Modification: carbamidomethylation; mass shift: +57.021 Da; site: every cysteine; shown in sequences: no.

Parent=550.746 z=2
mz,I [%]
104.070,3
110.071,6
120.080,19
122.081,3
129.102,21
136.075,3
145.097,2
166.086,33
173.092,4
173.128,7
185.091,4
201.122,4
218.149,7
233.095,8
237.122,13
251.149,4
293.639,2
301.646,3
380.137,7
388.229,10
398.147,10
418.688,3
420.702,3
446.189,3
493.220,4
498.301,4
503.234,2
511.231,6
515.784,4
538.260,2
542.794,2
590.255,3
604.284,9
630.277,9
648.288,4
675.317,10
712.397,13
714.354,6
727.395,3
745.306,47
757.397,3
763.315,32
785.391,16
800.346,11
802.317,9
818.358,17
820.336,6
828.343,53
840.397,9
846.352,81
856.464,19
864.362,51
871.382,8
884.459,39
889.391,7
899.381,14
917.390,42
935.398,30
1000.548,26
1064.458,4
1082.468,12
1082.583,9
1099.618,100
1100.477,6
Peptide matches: {"EMHLHDTAF": "high, 99%"}
Explained intensity: 48%
Protein match: Choline/ethanolaminephosphotransferase 1 (CEPT1, Q9Y6K0)
Identified fragments: 110.071 = imm. H, 120.080 = imm. F, 145.097 = int(TA-CO), 166.086 = y1, 173.092 = int(TA), 233.095 = a2, 237.122 = y2, 251.149 = int(HL), 380.137 = b3-H2O, 398.147 = b3, 420.702 = y7^2+, 493.220 = b4-H2O, 503.234 = int(HLHD), 511.231 = b4, 590.255 = y5, 630.277 = b5-H2O, 648.288 = b5, 745.306 = b6-H2O, 763.315 = b6, 840.397 = y7, 846.352 = b7-H2O, 864.362 = b7, 917.390 = b8-H2O, 935.398 = b8, 1100.477 = prec

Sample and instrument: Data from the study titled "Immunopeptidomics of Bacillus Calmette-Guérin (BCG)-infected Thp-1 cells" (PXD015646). Experimental condition: organism: Homo sapiens infected with Mycobacterium bovis BCG; strain: THP-1; material: macrophage-like cells (PMA-differentiated); treatment: infection with BCG-GFP; extract: HLA class I-bound peptides (W6/32 immunoprecipitation); fraction: pooled odd HPLC fractions. There was no protease digestion in this experiment. Measurements were performed with Orbitrap Fusion Lumos as the instrument.